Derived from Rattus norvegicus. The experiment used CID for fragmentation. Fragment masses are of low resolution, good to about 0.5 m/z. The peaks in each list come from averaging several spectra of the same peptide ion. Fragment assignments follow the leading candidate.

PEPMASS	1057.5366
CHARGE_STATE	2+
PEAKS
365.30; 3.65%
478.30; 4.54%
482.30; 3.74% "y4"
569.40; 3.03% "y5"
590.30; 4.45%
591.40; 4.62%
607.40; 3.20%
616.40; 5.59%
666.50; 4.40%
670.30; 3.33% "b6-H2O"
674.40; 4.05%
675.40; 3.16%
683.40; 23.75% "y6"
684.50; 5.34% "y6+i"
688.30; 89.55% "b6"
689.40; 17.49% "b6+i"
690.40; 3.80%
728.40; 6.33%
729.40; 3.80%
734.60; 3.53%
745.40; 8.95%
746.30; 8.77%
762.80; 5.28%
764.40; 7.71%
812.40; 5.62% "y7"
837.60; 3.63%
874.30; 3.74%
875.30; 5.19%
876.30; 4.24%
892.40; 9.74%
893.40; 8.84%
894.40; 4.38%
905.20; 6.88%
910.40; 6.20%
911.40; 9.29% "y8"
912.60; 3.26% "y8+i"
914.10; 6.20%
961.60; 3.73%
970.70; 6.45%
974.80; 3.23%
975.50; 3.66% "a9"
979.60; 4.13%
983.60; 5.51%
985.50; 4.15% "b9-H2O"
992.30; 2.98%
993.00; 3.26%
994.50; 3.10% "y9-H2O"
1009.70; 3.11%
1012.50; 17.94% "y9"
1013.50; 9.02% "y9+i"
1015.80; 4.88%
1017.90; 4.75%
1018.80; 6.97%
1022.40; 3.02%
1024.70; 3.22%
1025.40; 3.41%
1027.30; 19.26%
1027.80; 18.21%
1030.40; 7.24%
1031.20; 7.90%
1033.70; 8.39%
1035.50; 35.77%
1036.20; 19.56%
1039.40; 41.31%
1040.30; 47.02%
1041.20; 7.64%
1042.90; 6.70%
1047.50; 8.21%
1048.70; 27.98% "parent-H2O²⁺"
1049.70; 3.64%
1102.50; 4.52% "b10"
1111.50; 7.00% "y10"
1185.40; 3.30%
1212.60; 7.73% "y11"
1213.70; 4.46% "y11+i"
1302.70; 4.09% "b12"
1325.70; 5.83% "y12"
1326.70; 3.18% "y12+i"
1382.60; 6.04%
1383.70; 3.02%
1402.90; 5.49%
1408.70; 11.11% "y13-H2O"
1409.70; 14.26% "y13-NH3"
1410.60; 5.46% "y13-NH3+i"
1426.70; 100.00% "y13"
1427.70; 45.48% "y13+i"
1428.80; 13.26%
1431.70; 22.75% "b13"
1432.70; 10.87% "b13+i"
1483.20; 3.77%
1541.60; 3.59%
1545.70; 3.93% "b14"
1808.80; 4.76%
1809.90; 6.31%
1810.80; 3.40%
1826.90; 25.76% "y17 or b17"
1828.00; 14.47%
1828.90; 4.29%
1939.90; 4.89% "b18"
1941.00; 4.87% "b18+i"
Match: MRPSTDTLTVTVENSHGLR
Probability: 0.99
Elemental formula: C87H148N28O31S
Explained intensity: 51%
From protein: Complement C4 (C4, P08649)
Species: Rattus norvegicus